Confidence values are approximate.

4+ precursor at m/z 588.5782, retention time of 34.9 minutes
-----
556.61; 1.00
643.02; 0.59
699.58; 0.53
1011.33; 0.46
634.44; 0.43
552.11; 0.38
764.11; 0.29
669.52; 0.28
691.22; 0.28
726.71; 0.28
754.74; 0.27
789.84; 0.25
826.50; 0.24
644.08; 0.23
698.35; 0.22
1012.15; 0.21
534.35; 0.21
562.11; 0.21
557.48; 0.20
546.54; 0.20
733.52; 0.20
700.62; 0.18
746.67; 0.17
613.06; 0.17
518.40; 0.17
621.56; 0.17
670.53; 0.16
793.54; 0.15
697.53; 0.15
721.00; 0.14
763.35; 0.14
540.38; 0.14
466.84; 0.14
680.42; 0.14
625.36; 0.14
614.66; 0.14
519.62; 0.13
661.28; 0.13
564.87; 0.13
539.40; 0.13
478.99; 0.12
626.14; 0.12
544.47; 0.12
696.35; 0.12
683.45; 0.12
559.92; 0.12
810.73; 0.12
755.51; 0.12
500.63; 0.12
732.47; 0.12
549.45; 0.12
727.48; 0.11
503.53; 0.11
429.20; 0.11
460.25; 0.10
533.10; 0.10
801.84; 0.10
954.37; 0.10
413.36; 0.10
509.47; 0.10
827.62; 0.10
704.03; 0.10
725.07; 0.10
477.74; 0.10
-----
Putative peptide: EGRLELQQLQAERGGLLERR (confidence 0.99)
Protein: Nestin (NES, P48681)
Organism: Homo sapiens
Measured neutral mass: 2350.284 Da
Peak annotations:
ion	m/z
y3	460.25
y11²⁺	643.02
y12²⁺	699.58
y13²⁺	763.35
y14³⁺	552.11
b7	826.50
b8	954.37
b18²⁺	1011.33
b6-H2O	680.42
b6 or b12²⁺	698.35

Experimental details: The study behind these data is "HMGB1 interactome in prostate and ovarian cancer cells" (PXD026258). The sample analysed here came from Homo sapiens. The sample: material: cancer cells. The proteins were cleaved with trypsin. Instrument and fragmentation method: LTQ Orbitrap Velos, CID. The fragment scans are low resolution (about ±0.5 m/z).